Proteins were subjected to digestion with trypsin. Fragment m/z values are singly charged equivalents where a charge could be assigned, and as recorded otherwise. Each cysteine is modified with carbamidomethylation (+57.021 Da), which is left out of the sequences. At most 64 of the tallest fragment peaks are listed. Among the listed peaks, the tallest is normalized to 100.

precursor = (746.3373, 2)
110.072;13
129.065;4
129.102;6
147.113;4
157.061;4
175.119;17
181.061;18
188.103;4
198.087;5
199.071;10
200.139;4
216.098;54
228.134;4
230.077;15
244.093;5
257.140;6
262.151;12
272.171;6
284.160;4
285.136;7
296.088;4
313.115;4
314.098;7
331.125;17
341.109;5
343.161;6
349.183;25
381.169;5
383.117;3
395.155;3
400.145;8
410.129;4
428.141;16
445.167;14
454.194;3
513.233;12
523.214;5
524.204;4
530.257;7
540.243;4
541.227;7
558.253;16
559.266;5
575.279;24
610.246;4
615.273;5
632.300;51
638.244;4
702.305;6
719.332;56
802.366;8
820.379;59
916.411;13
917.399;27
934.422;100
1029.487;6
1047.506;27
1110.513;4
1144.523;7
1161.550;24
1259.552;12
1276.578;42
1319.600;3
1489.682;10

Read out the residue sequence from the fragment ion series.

Precursor (2+) at m/z 746.3373: neutral mass 1490.660 Da.

y series | from C-terminus | start H2O + H+ (19.018):
y1 175.119: +156.101 = R
y2 262.151: +87.032 = S
y3 349.183: +87.032 = S
y5 575.279: +226.096 = a gap that fits E + P (order open)
y6 632.300: +57.021 = G
y7 719.332: +87.032 = S
y8 820.379: +101.047 = T
y9 934.422: +114.043 = N
y10 1047.506: +113.084 = L/I
y11 1161.550: +114.044 = N
y12 1276.578: +115.028 = D
Last y ion to MH+: 215.09 = a gap that fits N + T, or Q + S (order open)

b ladder from the N-terminus, baseline proton = 1.007:
b2 216.098: +215.091 = a gap that fits N + T, or Q + S (order open)
b3 331.125: +115.027 = D
b4 445.167: +114.042 = N
b5 558.253: +113.086 = L/I
b? 917.399: +359.146 = an unresolved gap

Sequence with mass gaps: <gap 215.091>DNLNTSG<gap 226.096>SSR. Read L as L or I.

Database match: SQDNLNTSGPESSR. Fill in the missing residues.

215.091: SQ, 215.091 by calculation
226.096: PE, 226.095 by calculation
The whole peptide comes to 1490.660 Da, against 1490.660 measured.

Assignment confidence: very strong
Matched peaks:
* 934.42 = y9
* 820.38 = y8
* 719.33 = y7
* 216.10 = b2
* 632.30 = y6
* 1276.58 = y12
* 1047.51 = y10
* 917.40 = b9
* 349.18 = y3
* 575.28 = y5
* 1161.55 = y11
* 331.13 = b3
* 175.12 = y1
* 428.14 = b4-17
* 558.25 = b5
* 230.08 = int(DN)
* 445.17 = b4
* 916.41 = y9-18
* 262.15 = y2
* 1259.55 = y12-17
* 199.07 = b2-17
* 802.37 = y8-18
* 530.26 = a5
* 541.23 = b5-17
* 314.10 = b3-17
* 1144.52 = y11-17
* 1029.49 = y10-18
* 343.16 = int(DNL)
* 702.31 = y7-17
* 244.09 = int(QD)
* 198.09 = b2-18
* 615.27 = y6-17
* 228.13 = int(NL)
* 313.12 = b3-18
* 200.14 = int(NL-28)
* 540.24 = b5-18
* 188.10 = a2